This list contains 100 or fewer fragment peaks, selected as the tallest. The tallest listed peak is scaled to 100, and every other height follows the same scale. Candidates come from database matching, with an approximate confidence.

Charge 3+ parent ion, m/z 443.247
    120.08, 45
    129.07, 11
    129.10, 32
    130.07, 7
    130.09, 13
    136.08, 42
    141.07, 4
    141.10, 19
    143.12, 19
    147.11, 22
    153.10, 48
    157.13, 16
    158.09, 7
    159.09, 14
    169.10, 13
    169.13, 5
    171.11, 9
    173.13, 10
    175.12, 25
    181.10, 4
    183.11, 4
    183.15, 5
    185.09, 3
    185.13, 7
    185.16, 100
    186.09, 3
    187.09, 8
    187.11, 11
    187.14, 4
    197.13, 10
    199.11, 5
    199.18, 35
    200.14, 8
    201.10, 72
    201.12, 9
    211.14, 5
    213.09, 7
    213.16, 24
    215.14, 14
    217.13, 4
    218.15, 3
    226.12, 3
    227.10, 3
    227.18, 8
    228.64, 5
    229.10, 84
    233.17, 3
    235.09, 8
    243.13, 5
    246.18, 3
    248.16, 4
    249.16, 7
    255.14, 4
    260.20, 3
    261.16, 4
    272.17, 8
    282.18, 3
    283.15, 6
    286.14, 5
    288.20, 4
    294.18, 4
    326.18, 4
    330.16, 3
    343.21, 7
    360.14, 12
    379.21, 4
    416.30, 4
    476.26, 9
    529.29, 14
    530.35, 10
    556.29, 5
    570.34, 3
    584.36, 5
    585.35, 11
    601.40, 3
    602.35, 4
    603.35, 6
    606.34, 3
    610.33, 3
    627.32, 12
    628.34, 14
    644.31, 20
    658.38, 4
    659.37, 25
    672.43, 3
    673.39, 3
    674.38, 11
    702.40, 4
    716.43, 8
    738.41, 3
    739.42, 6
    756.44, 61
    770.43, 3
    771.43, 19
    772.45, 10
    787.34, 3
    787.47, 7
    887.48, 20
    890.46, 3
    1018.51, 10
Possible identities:
- VLPMMPENLRK	0.99
Mods: none; Formula: C58H102N16O15S2; Calculated mass: 1326.7152 Da; Cleavages seen: 6 of 10; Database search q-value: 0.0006; Measured neutral mass: 1326.719 Da; Residues whose order the peaks leave open: V1-L2, P6-N8, L9-R10
Assigned peaks: 129.10 [y1-H2O] | 130.09 [y1-NH3] | 147.11 [y1] | 185.16 [a2] | 200.14 [y3-NH3++] | 213.16 [b2] | 360.14 [internal PMM] | 416.30 [y3] | 610.33 [internal PENLR] | 739.42 [y6-NH3] | 756.44 [y6] | 887.48 [y7] | 1018.51 [y8]

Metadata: enzyme=trypsin. Mass spectrometer: Q Exactive HF. Fragmentation method: HCD.